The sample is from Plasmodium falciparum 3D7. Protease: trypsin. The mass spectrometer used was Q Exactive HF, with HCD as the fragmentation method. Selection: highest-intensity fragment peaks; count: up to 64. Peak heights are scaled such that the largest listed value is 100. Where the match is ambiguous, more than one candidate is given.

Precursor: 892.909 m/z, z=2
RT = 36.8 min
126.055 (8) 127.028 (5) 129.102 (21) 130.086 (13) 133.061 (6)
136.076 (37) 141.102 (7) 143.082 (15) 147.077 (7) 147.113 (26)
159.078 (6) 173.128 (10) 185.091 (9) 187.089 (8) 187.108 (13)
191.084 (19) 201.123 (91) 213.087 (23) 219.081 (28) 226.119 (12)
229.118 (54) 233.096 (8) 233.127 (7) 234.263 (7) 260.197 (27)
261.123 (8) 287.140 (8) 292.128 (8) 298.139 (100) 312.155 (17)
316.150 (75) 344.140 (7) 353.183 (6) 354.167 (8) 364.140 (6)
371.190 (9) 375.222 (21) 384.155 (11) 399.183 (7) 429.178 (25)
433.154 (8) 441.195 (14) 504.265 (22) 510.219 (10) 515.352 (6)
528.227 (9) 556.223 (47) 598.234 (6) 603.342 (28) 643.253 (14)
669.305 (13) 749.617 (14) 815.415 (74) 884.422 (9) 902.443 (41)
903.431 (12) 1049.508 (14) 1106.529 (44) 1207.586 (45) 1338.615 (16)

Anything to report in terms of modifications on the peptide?
No.

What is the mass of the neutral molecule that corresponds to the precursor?
M = (m/z − 1.00728) × 2 = 1783.803 Da.

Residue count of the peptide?
16 residues long.

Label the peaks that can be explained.
147.113 y1, 260.197 y2, 375.222 y3, 504.265 y4, 603.342 y5, 815.415 y7, 902.443 y8, 1049.508 y9, 1106.529 y10, 1207.586 y11, 1338.615 y12, 229.118 b2, 316.150 b3, 129.102 y1-H2O, 130.086 y1-NH3, 884.422 y8-H2O, 298.139 b3-H2O, 429.178 b4-H2O, 201.123 a2, 159.078 int TG, 185.091 int SP, 191.084 int SM-CO, 213.087 int PD, 219.081 int SM, 233.096 int MT, 292.128 int GFS, 312.155 int PDV, 441.195 int PDVE, 556.223 int PDVED, 669.305 int PDVEDL

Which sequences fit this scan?
DISMMTGFSPDVEDLK (firm, 99%)

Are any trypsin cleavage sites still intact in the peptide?
None were missed.